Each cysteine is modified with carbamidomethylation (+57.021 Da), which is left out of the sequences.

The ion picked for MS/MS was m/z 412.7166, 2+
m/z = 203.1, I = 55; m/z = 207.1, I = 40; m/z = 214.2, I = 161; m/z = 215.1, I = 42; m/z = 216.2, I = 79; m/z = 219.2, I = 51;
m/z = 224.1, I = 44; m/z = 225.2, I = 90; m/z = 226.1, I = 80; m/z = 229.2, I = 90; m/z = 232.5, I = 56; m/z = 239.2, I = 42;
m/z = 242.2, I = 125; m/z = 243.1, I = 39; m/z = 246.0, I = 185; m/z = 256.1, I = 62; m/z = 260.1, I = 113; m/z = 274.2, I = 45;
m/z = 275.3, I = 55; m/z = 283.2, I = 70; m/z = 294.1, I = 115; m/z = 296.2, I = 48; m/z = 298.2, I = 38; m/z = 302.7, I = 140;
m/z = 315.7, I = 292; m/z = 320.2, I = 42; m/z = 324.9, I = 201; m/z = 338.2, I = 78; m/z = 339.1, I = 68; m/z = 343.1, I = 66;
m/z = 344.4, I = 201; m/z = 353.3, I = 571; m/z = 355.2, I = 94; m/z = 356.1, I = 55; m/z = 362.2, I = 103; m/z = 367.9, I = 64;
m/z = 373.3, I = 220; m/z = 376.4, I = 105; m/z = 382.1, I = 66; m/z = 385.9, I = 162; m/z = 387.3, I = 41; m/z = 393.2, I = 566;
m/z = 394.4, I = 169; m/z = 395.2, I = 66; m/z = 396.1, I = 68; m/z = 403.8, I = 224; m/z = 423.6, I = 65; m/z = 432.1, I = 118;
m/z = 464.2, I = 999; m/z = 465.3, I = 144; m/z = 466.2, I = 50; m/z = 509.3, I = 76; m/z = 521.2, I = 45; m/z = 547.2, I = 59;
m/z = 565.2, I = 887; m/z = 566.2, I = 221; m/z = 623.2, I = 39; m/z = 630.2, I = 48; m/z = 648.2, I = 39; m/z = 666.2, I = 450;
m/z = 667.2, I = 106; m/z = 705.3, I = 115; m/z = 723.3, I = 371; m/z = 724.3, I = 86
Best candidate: TGTTAFAR
Confidence: very strong
Molecular formula: C35H57N11O12
Precursor mass error: -0.2 ppm
Bonds covered: 6 of 7
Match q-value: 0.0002
Protein: Acetolactate synthase small subunit (ilvH, P37252)
Protein positions: 150-157
Organism: Bacillus subtilis
Precursor neutral mass: 823.419 Da
Residues the ladder does not order: A7-R8
Peak identities:
* 246.0 = y2
* 260.1 = b3
* 343.1 = b4-H2O
* 362.2 = y7(2+)
* 393.2 = y3
* 394.4 = y3+i
* 403.8 = prec-H2O(2+)
* 432.1 = b5
* 464.2 = y4
* 465.3 = y4+i
* 547.2 = y5-H2O
* 565.2 = y5
* 566.2 = y5+i
* 648.2 = y6-H2O
* 666.2 = y6
* 667.2 = y6+i
* 705.3 = y7-H2O
* 723.3 = y7
* 724.3 = y7+i

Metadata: The sample material stems from Bacillus subtilis subsp. subtilis NCIB 3610 = ATCC 6051 = DSM 10. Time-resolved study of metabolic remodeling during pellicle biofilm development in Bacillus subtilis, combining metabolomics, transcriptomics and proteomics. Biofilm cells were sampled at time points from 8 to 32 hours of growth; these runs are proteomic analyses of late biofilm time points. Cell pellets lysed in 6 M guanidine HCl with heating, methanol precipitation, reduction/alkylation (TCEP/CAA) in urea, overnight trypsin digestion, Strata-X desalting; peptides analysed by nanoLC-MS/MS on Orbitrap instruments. Conditions of this sample: strain: NCIB 3610; material: pellicle biofilm cells; time: 32 h. Digest: trypsin. MS2 fragmentation method: HCD. Fragment m/z values are accurate only to about 0.5.